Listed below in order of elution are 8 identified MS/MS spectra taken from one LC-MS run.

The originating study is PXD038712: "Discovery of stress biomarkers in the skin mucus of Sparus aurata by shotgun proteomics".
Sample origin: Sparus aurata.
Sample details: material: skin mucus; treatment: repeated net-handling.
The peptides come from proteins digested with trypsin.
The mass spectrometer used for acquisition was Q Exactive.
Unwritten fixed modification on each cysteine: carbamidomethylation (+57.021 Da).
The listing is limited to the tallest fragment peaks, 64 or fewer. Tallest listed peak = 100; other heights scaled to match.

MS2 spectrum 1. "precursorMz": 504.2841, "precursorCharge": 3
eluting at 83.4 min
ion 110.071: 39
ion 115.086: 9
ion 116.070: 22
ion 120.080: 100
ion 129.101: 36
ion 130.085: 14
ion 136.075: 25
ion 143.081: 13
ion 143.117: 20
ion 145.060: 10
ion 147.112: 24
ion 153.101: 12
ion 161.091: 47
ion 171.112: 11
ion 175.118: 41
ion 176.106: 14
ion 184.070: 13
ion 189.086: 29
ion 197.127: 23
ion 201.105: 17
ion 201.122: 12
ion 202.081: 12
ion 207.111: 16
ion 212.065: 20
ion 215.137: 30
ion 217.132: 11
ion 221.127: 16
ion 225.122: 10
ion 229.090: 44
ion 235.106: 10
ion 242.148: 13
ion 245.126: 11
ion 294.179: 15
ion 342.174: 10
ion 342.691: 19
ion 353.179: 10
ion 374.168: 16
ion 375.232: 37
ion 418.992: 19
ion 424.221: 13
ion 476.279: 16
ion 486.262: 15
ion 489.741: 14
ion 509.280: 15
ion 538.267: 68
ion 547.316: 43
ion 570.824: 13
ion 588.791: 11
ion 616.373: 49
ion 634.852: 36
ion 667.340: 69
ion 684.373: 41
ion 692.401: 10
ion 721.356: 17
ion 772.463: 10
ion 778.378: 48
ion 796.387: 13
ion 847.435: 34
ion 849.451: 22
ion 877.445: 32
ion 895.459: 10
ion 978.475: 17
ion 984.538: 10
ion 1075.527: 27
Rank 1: ELQRPDGVLQSLR
P(correct): 99%
Precursor mass error: +2.7 ppm
Residues whose order the peaks leave open: E1-L2, P5-D6, L9-Q10, S11-L12
Interpreted peaks:
ion 110.071: 39 [?]
ion 115.086: 9 [?]
ion 116.070: 22 [?]
ion 120.080: 100 [?]
ion 129.101: 36 [?]
ion 130.085: 14 [?]
ion 136.075: 25 [?]
ion 143.081: 13 [?]
ion 143.117: 20 [?]
ion 145.060: 10 [?]
ion 147.112: 24 [?]
ion 153.101: 12 [?]
ion 161.091: 47 [?]
ion 171.112: 11 [?]
ion 175.118: 41 [y1]
ion 176.106: 14 [?]
ion 184.070: 13 [?]
ion 189.086: 29 [?]
ion 197.127: 23 [?]
ion 201.105: 17 [?]
ion 201.122: 12 [?]
ion 202.081: 12 [?]
ion 207.111: 16 [?]
ion 212.065: 20 [?]
ion 215.137: 30 [a2]
ion 217.132: 11 [?]
ion 221.127: 16 [?]
ion 225.122: 10 [b2-H2O]
ion 229.090: 44 [?]
ion 235.106: 10 [?]
ion 242.148: 13 [?]
ion 245.126: 11 [?]
ion 294.179: 15 [?]
ion 342.174: 10 [?]
ion 342.691: 19 [?]
ion 353.179: 10 [b3-H2O]
ion 374.168: 16 [?]
ion 375.232: 37 [y3]
ion 418.992: 19 [?]
ion 424.221: 13 [?]
ion 476.279: 16 [?]
ion 486.262: 15 [y4-NH3]
ion 489.741: 14 [?]
ion 509.280: 15 [b4-H2O]
ion 538.267: 68 [?]
ion 547.316: 43 [?]
ion 570.824: 13 [y10++]
ion 588.791: 11 [?]
ion 616.373: 49 [y5]
ion 634.852: 36 [y11++]
ion 667.340: 69 [?]
ion 684.373: 41 [?]
ion 692.401: 10 [?]
ion 721.356: 17 [b6-H2O]
ion 772.463: 10 [y7]
ion 778.378: 48 [b7-H2O]
ion 796.387: 13 [b7]
ion 847.435: 34 [?]
ion 849.451: 22 [?]
ion 877.445: 32 [b8-H2O]
ion 895.459: 10 [b8]
ion 978.475: 17 [?]
ion 984.538: 10 [y9]
ion 1075.527: 27 [?]
Likely interfering peptide: TSFTPMYHAITSR [z=3] - b2 189.086, y4 476.279, y5 547.316, y6 684.373, y7 847.435, y8 978.475, y9 1075.527

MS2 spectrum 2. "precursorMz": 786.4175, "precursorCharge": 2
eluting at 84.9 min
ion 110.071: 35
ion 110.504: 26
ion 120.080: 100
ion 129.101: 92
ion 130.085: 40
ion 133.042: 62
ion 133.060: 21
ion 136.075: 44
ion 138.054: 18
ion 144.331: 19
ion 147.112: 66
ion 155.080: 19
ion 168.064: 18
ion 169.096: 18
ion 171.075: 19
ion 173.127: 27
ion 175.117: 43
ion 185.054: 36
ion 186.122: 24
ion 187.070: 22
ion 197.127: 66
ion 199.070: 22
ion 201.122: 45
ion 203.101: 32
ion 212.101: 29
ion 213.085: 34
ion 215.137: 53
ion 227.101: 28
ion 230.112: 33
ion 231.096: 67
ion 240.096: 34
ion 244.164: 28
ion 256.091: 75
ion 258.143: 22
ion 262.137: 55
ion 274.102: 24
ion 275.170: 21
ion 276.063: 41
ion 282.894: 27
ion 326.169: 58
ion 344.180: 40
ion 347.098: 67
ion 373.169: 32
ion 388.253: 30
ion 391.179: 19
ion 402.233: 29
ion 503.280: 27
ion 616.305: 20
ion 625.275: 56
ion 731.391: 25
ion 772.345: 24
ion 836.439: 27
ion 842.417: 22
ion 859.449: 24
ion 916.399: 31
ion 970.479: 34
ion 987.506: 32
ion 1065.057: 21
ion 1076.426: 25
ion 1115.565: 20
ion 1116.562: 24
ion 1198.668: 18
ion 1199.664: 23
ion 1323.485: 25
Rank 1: ITELQQQVEDLQK
P(correct): 99%
Precursor mass error: +0.1 ppm
Residues whose order the peaks leave open: I1-T2, V8-E9
Interpreted peaks:
ion 110.071: 35 [?]
ion 110.504: 26 [?]
ion 120.080: 100 [?]
ion 129.101: 92 [y1-H2O]
ion 130.085: 40 [y1-NH3]
ion 133.042: 62 [?]
ion 133.060: 21 [?]
ion 136.075: 44 [?]
ion 138.054: 18 [?]
ion 144.331: 19 [?]
ion 147.112: 66 [y1]
ion 155.080: 19 [?]
ion 168.064: 18 [?]
ion 169.096: 18 [?]
ion 171.075: 19 [?]
ion 173.127: 27 [?]
ion 175.117: 43 [?]
ion 185.054: 36 [?]
ion 186.122: 24 [?]
ion 187.070: 22 [?]
ion 197.127: 66 [b2-H2O]
ion 199.070: 22 [?]
ion 201.122: 45 [?]
ion 203.101: 32 [?]
ion 212.101: 29 [?]
ion 213.085: 34 [?]
ion 215.137: 53 [b2]
ion 227.101: 28 [?]
ion 230.112: 33 [?]
ion 231.096: 67 [?]
ion 240.096: 34 [?]
ion 244.164: 28 [?]
ion 256.091: 75 [?]
ion 258.143: 22 [y2-NH3]
ion 262.137: 55 [?]
ion 274.102: 24 [?]
ion 275.170: 21 [y2]
ion 276.063: 41 [?]
ion 282.894: 27 [?]
ion 326.169: 58 [b3-H2O]
ion 344.180: 40 [b3]
ion 347.098: 67 [?]
ion 373.169: 32 [?]
ion 388.253: 30 [y3]
ion 391.179: 19 [?]
ion 402.233: 29 [?]
ion 503.280: 27 [y4]
ion 616.305: 20 [?]
ion 625.275: 56 [?]
ion 731.391: 25 [y6]
ion 772.345: 24 [?]
ion 836.439: 27 [?]
ion 842.417: 22 [y7-NH3]
ion 859.449: 24 [y7]
ion 916.399: 31 [?]
ion 970.479: 34 [y8-NH3]
ion 987.506: 32 [y8]
ion 1065.057: 21 [?]
ion 1076.426: 25 [?]
ion 1115.565: 20 [y9]
ion 1116.562: 24 [y9 M+1]
ion 1198.668: 18 [?]
ion 1199.664: 23 [?]
ion 1323.485: 25 [?]
Likely interfering peptide: DCAVDGECESCCGSFSFEDK [z=3] - y2 262.137, b2 276.063, b3 347.098, y3 391.179, y6 772.345, y8 916.399, y9 1076.426, y11 1323.485

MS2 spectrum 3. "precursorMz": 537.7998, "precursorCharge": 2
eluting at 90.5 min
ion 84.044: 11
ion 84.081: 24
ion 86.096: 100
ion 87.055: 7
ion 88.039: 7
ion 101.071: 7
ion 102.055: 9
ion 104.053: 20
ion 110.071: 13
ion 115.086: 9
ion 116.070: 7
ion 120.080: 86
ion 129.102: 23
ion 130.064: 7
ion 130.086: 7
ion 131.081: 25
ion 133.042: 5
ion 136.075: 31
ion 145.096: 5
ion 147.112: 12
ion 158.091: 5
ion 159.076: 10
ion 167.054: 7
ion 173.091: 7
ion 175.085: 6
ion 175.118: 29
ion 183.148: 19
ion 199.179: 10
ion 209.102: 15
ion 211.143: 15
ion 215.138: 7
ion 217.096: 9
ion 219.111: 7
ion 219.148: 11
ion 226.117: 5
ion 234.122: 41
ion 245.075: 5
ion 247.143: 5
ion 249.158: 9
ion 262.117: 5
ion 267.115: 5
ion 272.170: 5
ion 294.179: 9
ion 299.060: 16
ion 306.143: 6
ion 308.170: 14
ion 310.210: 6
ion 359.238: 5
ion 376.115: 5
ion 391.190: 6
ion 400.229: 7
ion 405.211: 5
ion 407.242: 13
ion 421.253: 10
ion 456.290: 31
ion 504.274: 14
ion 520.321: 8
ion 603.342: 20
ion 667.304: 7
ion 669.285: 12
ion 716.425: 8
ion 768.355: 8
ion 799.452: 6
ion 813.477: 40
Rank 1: NFPLVISER
P(correct): 99%
Precursor mass error: -1.8 ppm
Residues whose order the peaks leave open: N1-F2, S7-E8
Interpreted peaks:
ion 84.044: 11 [immonium E-H2O]
ion 84.081: 24 [?]
ion 86.096: 100 [immonium L/I]
ion 87.055: 7 [a1]
ion 88.039: 7 [?]
ion 101.071: 7 [?]
ion 102.055: 9 [immonium E]
ion 104.053: 20 [?]
ion 110.071: 13 [?]
ion 115.086: 9 [?]
ion 116.070: 7 [?]
ion 120.080: 86 [immonium F]
ion 129.102: 23 [?]
ion 130.064: 7 [?]
ion 130.086: 7 [?]
ion 131.081: 25 [?]
ion 133.042: 5 [?]
ion 136.075: 31 [?]
ion 145.096: 5 [?]
ion 147.112: 12 [?]
ion 158.091: 5 [y1-NH3]
ion 159.076: 10 [?]
ion 167.054: 7 [?]
ion 173.091: 7 [?]
ion 175.085: 6 [?]
ion 175.118: 29 [y1]
ion 183.148: 19 [int PL-CO]
ion 199.179: 10 [?]
ion 209.102: 15 [?]
ion 211.143: 15 [int PL]
ion 215.138: 7 [?]
ion 217.096: 9 [?]
ion 219.111: 7 [?]
ion 219.148: 11 [?]
ion 226.117: 5 [?]
ion 234.122: 41 [a2]
ion 245.075: 5 [?]
ion 247.143: 5 [?]
ion 249.158: 9 [?]
ion 262.117: 5 [b2]
ion 267.115: 5 [?]
ion 272.170: 5 [?]
ion 294.179: 9 [?]
ion 299.060: 16 [?]
ion 306.143: 6 [?]
ion 308.170: 14 [?]
ion 310.210: 6 [int PLV]
ion 359.238: 5 [?]
ion 376.115: 5 [?]
ion 391.190: 6 [y3]
ion 400.229: 7 [?]
ion 405.211: 5 [?]
ion 407.242: 13 [y7++]
ion 421.253: 10 [?]
ion 456.290: 31 [?]
ion 504.274: 14 [y4]
ion 520.321: 8 [?]
ion 603.342: 20 [y5]
ion 667.304: 7 [?]
ion 669.285: 12 [?]
ion 716.425: 8 [y6]
ion 768.355: 8 [?]
ion 799.452: 6 [?]
ion 813.477: 40 [y7]

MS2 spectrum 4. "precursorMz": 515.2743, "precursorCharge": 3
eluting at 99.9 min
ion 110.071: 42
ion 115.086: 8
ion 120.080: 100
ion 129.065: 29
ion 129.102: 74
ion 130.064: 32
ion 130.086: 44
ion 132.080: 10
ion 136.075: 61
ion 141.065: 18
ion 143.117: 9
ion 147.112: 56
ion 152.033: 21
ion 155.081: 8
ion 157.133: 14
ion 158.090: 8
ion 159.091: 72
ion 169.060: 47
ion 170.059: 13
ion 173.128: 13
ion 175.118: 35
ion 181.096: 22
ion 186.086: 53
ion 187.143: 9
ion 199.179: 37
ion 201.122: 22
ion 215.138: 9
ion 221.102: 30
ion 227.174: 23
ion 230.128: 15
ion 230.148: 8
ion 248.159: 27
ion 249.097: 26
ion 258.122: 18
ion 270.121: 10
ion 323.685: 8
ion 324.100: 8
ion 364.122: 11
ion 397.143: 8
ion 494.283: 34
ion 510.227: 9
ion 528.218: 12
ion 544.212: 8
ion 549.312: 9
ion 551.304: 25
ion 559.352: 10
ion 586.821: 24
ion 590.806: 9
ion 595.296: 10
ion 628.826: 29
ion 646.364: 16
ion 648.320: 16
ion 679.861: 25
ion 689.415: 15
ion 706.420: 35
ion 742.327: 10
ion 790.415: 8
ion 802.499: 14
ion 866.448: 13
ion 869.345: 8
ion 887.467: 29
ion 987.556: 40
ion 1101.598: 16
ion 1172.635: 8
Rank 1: GQWANPFRPELTK
P(correct): 99%
Precursor mass error: +4.4 ppm
Residues whose order the peaks leave open: G1-Q2, P6-L11
Interpreted peaks:
ion 110.071: 42 [?]
ion 115.086: 8 [?]
ion 120.080: 100 [immonium F]
ion 129.065: 29 [?]
ion 129.102: 74 [y1-H2O]
ion 130.064: 32 [?]
ion 130.086: 44 [y1-NH3]
ion 132.080: 10 [?]
ion 136.075: 61 [?]
ion 141.065: 18 [?]
ion 143.117: 9 [?]
ion 147.112: 56 [y1]
ion 152.033: 21 [?]
ion 155.081: 8 [?]
ion 157.133: 14 [?]
ion 158.090: 8 [a2]
ion 159.091: 72 [immonium W]
ion 169.060: 47 [b2-NH3]
ion 170.059: 13 [?]
ion 173.128: 13 [?]
ion 175.118: 35 [?]
ion 181.096: 22 [?]
ion 186.086: 53 [b2]
ion 187.143: 9 [?]
ion 199.179: 37 [?]
ion 201.122: 22 [?]
ion 215.138: 9 [?]
ion 221.102: 30 [?]
ion 227.174: 23 [?]
ion 230.128: 15 [?]
ion 230.148: 8 [y2-H2O]
ion 248.159: 27 [y2]
ion 249.097: 26 [?]
ion 258.122: 18 [?]
ion 270.121: 10 [?]
ion 323.685: 8 [?]
ion 324.100: 8 [?]
ion 364.122: 11 [?]
ion 397.143: 8 [?]
ion 494.283: 34 [y8++]
ion 510.227: 9 [?]
ion 528.218: 12 [?]
ion 544.212: 8 [?]
ion 549.312: 9 [?]
ion 551.304: 25 [y9++]
ion 559.352: 10 [?]
ion 586.821: 24 [y10++]
ion 590.806: 9 [?]
ion 595.296: 10 [?]
ion 628.826: 29 [?]
ion 646.364: 16 [?]
ion 648.320: 16 [?]
ion 679.861: 25 [y11++]
ion 689.415: 15 [?]
ion 706.420: 35 [?]
ion 742.327: 10 [?]
ion 790.415: 8 [?]
ion 802.499: 14 [?]
ion 866.448: 13 [?]
ion 869.345: 8 [?]
ion 887.467: 29 [?]
ion 987.556: 40 [y8]
ion 1101.598: 16 [y9]
ion 1172.635: 8 [y10]

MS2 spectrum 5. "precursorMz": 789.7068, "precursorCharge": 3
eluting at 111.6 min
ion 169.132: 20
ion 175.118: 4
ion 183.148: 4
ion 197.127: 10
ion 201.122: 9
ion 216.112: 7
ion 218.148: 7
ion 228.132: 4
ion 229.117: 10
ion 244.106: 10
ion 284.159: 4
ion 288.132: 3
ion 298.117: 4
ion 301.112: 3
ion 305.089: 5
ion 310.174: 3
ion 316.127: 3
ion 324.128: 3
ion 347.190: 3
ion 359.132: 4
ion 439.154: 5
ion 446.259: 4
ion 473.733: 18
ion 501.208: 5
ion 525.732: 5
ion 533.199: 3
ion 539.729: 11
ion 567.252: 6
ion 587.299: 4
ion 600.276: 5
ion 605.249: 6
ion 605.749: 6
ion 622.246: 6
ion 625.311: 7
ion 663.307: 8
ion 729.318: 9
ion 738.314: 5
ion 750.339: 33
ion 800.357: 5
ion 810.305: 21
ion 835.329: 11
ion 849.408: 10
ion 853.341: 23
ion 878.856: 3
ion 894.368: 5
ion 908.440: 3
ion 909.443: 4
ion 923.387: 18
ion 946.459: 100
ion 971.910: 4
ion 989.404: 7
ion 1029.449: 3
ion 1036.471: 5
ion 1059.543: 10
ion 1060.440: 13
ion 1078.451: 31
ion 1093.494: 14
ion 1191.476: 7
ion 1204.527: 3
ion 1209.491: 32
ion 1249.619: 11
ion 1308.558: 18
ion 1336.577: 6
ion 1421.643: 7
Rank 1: EWVDAHDPGAMVIPVSGCVEAK
P(correct): 99%
Precursor mass error: -2.1 ppm
Residues whose order the peaks leave open: E1-W2, V3-H6, P8-A10, G17-C18, A21-K22
Interpreted peaks:
ion 169.132: 20 [int PV-CO]
ion 175.118: 4 [?]
ion 183.148: 4 [?]
ion 197.127: 10 [int PV]
ion 201.122: 9 [y2-NH3]
ion 216.112: 7 [?]
ion 218.148: 7 [y2]
ion 228.132: 4 [?]
ion 229.117: 10 [int VE]
ion 244.106: 10 [?]
ion 284.159: 4 [int PVS]
ion 288.132: 3 [a2]
ion 298.117: 4 [b2-H2O]
ion 301.112: 3 [?]
ion 305.089: 5 [int SGC]
ion 310.174: 3 [?]
ion 316.127: 3 [b2]
ion 324.128: 3 [int DAH]
ion 347.190: 3 [y3]
ion 359.132: 4 [?]
ion 439.154: 5 [int DAHD]
ion 446.259: 4 [y4]
ion 473.733: 18 [y9++]
ion 501.208: 5 [int PVSGC]
ion 525.732: 5 [?]
ion 533.199: 3 [?]
ion 539.729: 11 [b10++]
ion 567.252: 6 [?]
ion 587.299: 4 [?]
ion 600.276: 5 [int PVSGCV]
ion 605.249: 6 [b11++]
ion 605.749: 6 [b11++ M+1]
ion 622.246: 6 [?]
ion 625.311: 7 [?]
ion 663.307: 8 [y6]
ion 729.318: 9 [?]
ion 738.314: 5 [b6]
ion 750.339: 33 [y7]
ion 800.357: 5 [?]
ion 810.305: 21 [?]
ion 835.329: 11 [b7-H2O]
ion 849.408: 10 [y8]
ion 853.341: 23 [b7]
ion 878.856: 3 [?]
ion 894.368: 5 [?]
ion 908.440: 3 [?]
ion 909.443: 4 [?]
ion 923.387: 18 [?]
ion 946.459: 100 [y9]
ion 971.910: 4 [?]
ion 989.404: 7 [b9-H2O]
ion 1029.449: 3 [?]
ion 1036.471: 5 [?]
ion 1059.543: 10 [y10]
ion 1060.440: 13 [b10-H2O]
ion 1078.451: 31 [b10]
ion 1093.494: 14 [?]
ion 1191.476: 7 [b11-H2O]
ion 1204.527: 3 [?]
ion 1209.491: 32 [b11]
ion 1249.619: 11 [?]
ion 1308.558: 18 [b12]
ion 1336.577: 6 [?]
ion 1421.643: 7 [b13]
Likely interfering peptide: GWDQGLLGMCEGEK [z=2] - b2 244.106, b3 359.132, y5 622.246, y7 810.305, y8 923.387, y9 1036.471, y10 1093.494, y12 1336.577

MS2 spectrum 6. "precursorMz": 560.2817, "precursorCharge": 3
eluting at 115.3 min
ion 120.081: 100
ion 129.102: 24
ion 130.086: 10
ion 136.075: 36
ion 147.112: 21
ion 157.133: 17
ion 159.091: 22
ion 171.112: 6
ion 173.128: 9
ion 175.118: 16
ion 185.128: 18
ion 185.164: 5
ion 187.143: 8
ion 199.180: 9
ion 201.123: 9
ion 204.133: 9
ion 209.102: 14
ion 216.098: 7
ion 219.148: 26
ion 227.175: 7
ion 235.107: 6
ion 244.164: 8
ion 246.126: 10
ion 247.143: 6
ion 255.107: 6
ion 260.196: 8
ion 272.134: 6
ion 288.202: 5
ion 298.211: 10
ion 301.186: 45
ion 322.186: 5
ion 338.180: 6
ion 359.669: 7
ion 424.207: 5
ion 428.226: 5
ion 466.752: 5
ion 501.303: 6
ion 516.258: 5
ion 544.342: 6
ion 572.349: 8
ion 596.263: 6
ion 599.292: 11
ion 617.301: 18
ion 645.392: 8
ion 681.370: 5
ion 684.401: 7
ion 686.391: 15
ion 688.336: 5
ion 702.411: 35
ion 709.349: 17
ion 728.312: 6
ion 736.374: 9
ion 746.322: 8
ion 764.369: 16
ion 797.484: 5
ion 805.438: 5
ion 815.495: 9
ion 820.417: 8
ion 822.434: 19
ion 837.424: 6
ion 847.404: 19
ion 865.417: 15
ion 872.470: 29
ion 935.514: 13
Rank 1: CLAHTYLGDFSLPGK
P(correct): 90%
Precursor mass error: +2.9 ppm
Residues whose order the peaks leave open: C1-Y6, G8-F10, S11-L12
Interpreted peaks:
ion 120.081: 100 [immonium F]
ion 129.102: 24 [y1-H2O]
ion 130.086: 10 [y1-NH3]
ion 136.075: 36 [immonium Y]
ion 147.112: 21 [y1]
ion 157.133: 17 [?]
ion 159.091: 22 [?]
ion 171.112: 6 [?]
ion 173.128: 9 [?]
ion 175.118: 16 [?]
ion 185.128: 18 [?]
ion 185.164: 5 [?]
ion 187.143: 8 [?]
ion 199.180: 9 [?]
ion 201.123: 9 [?]
ion 204.133: 9 [y2]
ion 209.102: 14 [?]
ion 216.098: 7 [?]
ion 219.148: 26 [?]
ion 227.175: 7 [?]
ion 235.107: 6 [?]
ion 244.164: 8 [?]
ion 246.126: 10 [a2]
ion 247.143: 6 [?]
ion 255.107: 6 [?]
ion 260.196: 8 [?]
ion 272.134: 6 [?]
ion 288.202: 5 [?]
ion 298.211: 10 [?]
ion 301.186: 45 [y3]
ion 322.186: 5 [int LAH]
ion 338.180: 6 [?]
ion 359.669: 7 [?]
ion 424.207: 5 [?]
ion 428.226: 5 [?]
ion 466.752: 5 [?]
ion 501.303: 6 [y5]
ion 516.258: 5 [?]
ion 544.342: 6 [?]
ion 572.349: 8 [?]
ion 596.263: 6 [?]
ion 599.292: 11 [?]
ion 617.301: 18 [?]
ion 645.392: 8 [?]
ion 681.370: 5 [?]
ion 684.401: 7 [?]
ion 686.391: 15 [?]
ion 688.336: 5 [?]
ion 702.411: 35 [?]
ion 709.349: 17 [?]
ion 728.312: 6 [b6-H2O]
ion 736.374: 9 [?]
ion 746.322: 8 [b6]
ion 764.369: 16 [?]
ion 797.484: 5 [?]
ion 805.438: 5 [?]
ion 815.495: 9 [?]
ion 820.417: 8 [y8]
ion 822.434: 19 [?]
ion 837.424: 6 [?]
ion 847.404: 19 [?]
ion 865.417: 15 [?]
ion 872.470: 29 [?]
ion 935.514: 13 [?]
Likely interfering peptide: DRPFTFTLGTGQVIK [z=3] - y2 260.196, b2 272.134, b4 516.258, y5 544.342, b5 617.301, y6 645.392, y7 702.411, b6 764.369, y8 815.495, b7 865.417

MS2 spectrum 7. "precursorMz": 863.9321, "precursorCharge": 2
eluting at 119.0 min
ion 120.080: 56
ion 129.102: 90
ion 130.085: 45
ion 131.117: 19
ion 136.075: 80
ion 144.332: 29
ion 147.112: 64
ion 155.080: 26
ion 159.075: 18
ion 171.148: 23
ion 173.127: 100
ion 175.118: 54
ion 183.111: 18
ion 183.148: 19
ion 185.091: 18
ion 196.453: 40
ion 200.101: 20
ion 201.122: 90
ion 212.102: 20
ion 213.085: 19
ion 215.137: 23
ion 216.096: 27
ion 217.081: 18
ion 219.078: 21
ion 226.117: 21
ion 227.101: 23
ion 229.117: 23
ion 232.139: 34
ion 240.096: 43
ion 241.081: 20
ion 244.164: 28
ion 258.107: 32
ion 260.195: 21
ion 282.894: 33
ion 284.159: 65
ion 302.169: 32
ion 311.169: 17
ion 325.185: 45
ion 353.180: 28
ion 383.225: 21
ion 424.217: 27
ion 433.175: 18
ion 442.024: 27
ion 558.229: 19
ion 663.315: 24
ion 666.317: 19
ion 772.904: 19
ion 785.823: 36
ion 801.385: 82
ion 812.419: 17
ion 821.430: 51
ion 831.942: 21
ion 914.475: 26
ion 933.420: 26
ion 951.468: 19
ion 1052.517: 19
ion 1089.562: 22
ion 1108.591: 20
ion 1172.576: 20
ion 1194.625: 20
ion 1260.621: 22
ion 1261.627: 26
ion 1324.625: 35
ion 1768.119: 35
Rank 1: [-17.0265]-QAAVANQFIPMNTNPK
P(correct): 99%
Precursor mass error: -0.7 ppm
Residues whose order the peaks leave open: Q1-V4, N6-Q7, P10-N14
Interpreted peaks:
ion 120.080: 56 [immonium F]
ion 129.102: 90 [y1-H2O]
ion 130.085: 45 [y1-NH3]
ion 131.117: 19 [?]
ion 136.075: 80 [?]
ion 144.332: 29 [?]
ion 147.112: 64 [y1]
ion 155.080: 26 [a2]
ion 159.075: 18 [?]
ion 171.148: 23 [?]
ion 173.127: 100 [?]
ion 175.118: 54 [?]
ion 183.111: 18 [?]
ion 183.148: 19 [?]
ion 185.091: 18 [?]
ion 196.453: 40 [?]
ion 200.101: 20 [?]
ion 201.122: 90 [?]
ion 212.102: 20 [?]
ion 213.085: 19 [?]
ion 215.137: 23 [?]
ion 216.096: 27 [?]
ion 217.081: 18 [?]
ion 219.078: 21 [?]
ion 226.117: 21 [a3]
ion 227.101: 23 [?]
ion 229.117: 23 [?]
ion 232.139: 34 [?]
ion 240.096: 43 [?]
ion 241.081: 20 [?]
ion 244.164: 28 [y2]
ion 258.107: 32 [?]
ion 260.195: 21 [?]
ion 282.894: 33 [?]
ion 284.159: 65 [?]
ion 302.169: 32 [?]
ion 311.169: 17 [?]
ion 325.185: 45 [a4]
ion 353.180: 28 [b4]
ion 383.225: 21 [?]
ion 424.217: 27 [b5]
ion 433.175: 18 [?]
ion 442.024: 27 [?]
ion 558.229: 19 [int PMNTN]
ion 663.315: 24 [?]
ion 666.317: 19 [b7]
ion 772.904: 19 [?]
ion 785.823: 36 [?]
ion 801.385: 82 [y7]
ion 812.419: 17 [?]
ion 821.430: 51 [?]
ion 831.942: 21 [?]
ion 914.475: 26 [y8]
ion 933.420: 26 [?]
ion 951.468: 19 [?]
ion 1052.517: 19 [?]
ion 1089.562: 22 [?]
ion 1108.591: 20 [?]
ion 1172.576: 20 [y10-NH3]
ion 1194.625: 20 [?]
ion 1260.621: 22 [?]
ion 1261.627: 26 [?]
ion 1324.625: 35 [?]
ion 1768.119: 35 [?]

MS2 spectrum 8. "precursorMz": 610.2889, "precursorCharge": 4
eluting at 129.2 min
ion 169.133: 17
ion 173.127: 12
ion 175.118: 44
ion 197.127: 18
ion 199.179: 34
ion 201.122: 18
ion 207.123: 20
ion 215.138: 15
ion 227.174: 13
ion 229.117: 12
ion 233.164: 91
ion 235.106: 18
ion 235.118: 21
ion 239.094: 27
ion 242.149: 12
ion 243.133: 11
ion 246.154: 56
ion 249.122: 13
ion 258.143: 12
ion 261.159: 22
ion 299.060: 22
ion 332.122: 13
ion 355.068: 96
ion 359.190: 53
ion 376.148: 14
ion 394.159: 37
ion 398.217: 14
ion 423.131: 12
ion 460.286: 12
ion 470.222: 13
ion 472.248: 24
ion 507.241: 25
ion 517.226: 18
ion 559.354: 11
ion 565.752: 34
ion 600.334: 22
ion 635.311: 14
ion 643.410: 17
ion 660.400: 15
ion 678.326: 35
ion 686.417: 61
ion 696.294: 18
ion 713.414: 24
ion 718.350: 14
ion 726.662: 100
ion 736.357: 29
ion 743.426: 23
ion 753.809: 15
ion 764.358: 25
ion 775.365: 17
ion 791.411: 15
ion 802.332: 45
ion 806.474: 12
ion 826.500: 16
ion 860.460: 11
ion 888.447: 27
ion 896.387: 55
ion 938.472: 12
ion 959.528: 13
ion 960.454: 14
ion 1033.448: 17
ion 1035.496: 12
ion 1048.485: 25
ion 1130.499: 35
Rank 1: FLADRFVEGICPHCTYPEAR
P(correct): 99%
Precursor mass error: -1.7 ppm
Residues whose order the peaks leave open: A3-C11, P17-E18
Interpreted peaks:
ion 169.133: 17 [?]
ion 173.127: 12 [?]
ion 175.118: 44 [y1]
ion 197.127: 18 [?]
ion 199.179: 34 [?]
ion 201.122: 18 [?]
ion 207.123: 20 [?]
ion 215.138: 15 [?]
ion 227.174: 13 [?]
ion 229.117: 12 [?]
ion 233.164: 91 [a2]
ion 235.106: 18 [?]
ion 235.118: 21 [?]
ion 239.094: 27 [?]
ion 242.149: 12 [?]
ion 243.133: 11 [?]
ion 246.154: 56 [y2]
ion 249.122: 13 [?]
ion 258.143: 12 [?]
ion 261.159: 22 [b2]
ion 299.060: 22 [?]
ion 332.122: 13 [?]
ion 355.068: 96 [?]
ion 359.190: 53 [?]
ion 376.148: 14 [?]
ion 394.159: 37 [?]
ion 398.217: 14 [?]
ion 423.131: 12 [?]
ion 460.286: 12 [?]
ion 470.222: 13 [?]
ion 472.248: 24 [y4]
ion 507.241: 25 [?]
ion 517.226: 18 [y8++]
ion 559.354: 11 [?]
ion 565.752: 34 [y9++]
ion 600.334: 22 [?]
ion 635.311: 14 [y5]
ion 643.410: 17 [?]
ion 660.400: 15 [?]
ion 678.326: 35 [?]
ion 686.417: 61 [?]
ion 696.294: 18 [?]
ion 713.414: 24 [?]
ion 718.350: 14 [y6-H2O]
ion 726.662: 100 [y18+++]
ion 736.357: 29 [y6]
ion 743.426: 23 [?]
ion 753.809: 15 [?]
ion 764.358: 25 [y19+++]
ion 775.365: 17 [?]
ion 791.411: 15 [?]
ion 802.332: 45 [?]
ion 806.474: 12 [?]
ion 826.500: 16 [?]
ion 860.460: 11 [?]
ion 888.447: 27 [?]
ion 896.387: 55 [y7]
ion 938.472: 12 [?]
ion 959.528: 13 [?]
ion 960.454: 14 [?]
ion 1033.448: 17 [y8]
ion 1035.496: 12 [?]
ion 1048.485: 25 [?]
ion 1130.499: 35 [y9]